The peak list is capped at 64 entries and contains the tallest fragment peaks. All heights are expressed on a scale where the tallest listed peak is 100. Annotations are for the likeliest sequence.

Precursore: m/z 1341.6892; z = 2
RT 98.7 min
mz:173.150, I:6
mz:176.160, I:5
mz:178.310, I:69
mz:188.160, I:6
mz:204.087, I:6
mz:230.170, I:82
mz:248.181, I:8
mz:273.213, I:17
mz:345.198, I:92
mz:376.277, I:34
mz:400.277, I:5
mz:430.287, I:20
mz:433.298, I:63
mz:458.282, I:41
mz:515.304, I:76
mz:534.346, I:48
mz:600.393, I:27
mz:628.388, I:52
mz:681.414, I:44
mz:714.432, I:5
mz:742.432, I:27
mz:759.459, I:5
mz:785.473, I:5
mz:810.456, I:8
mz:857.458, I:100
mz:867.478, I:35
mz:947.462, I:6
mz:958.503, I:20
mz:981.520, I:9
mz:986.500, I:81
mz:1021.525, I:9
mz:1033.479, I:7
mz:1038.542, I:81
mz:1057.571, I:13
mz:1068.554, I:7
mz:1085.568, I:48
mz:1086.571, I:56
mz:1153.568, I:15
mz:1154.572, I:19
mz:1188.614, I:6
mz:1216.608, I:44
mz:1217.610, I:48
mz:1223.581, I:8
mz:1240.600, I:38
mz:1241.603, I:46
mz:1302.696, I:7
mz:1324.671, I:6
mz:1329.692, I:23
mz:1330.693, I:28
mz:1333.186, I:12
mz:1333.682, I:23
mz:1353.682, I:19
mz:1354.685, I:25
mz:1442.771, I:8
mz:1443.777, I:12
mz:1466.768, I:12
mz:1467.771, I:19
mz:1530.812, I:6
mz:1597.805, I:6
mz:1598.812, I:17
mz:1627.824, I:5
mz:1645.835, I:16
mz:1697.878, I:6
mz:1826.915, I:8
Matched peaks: 376.277 = y1, 433.298 = y2, 534.346 = y3, 681.414 = y4, 810.456 = y5, 867.478 = y6, 981.520 = y7, 1038.542 = y8, 1153.568 = y9, 1240.600 = y10, 1353.682 = y11, 1466.768 = y12, 1597.805 = y13, 345.198 = b1, 458.282 = b2, 515.304 = b3, 628.388 = b4, 742.432 = b5, 857.458 = b6, 986.500 = b7, 1085.568 = b8, 1216.608 = b9, 1329.692 = b10, 1442.771 = b11, 1021.525 = y8-NH3, 1223.581 = y10-NH3, 1627.824 = b13-NH3, 430.287 = a2, 600.393 = a4, 714.432 = a5, 958.503 = a7, 1057.571 = a8, 1188.614 = a9, 1333.186 = parent-NH3++, 230.170 = cleaved tag, 1086.571 = b8 isotope, 1154.572 = y9 isotope, 1217.610 = b9 isotope, 1241.603 = y10 isotope, 1330.693 = b10 isotope, 1333.682 = parent-NH3++ isotope, 1354.685 = y11 isotope, 1443.777 = b11 isotope, 1467.771 = y12 isotope
Peptide candidates:
* [TMT6plex]-DLGINDEVMLLSDGNGEFTGK[TMT6plex] (confident)
Modified residues: a TMT 6/10/11-plex tag on the N-terminus and a TMT 6/10/11-plex tag on K21; Chemical formula: C110[13C]8H190N26[15N]2O40S; Monoisotopic mass: 2681.3624 Da; Precursor mass error: +0.5 ppm; Share of listed intensity explained: 87%; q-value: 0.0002; Protein match: Peroxiredoxin-2E, chloroplastic (PRXIIE, Q949U7); Position in protein: 161-181

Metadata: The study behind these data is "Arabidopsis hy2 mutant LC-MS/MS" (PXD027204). Organism(s): Arabidopsis thaliana. Conditions of this sample: strain: Col-4; material: seedlings; genotype: wild type; medium: half-strength Murashige and Skoog, 1% sucrose, agar; fraction: 5. The peptides result from digestion with trypsin. For these measurements the instrument was Orbitrap Fusion Lumos and fragmentation was done by HCD.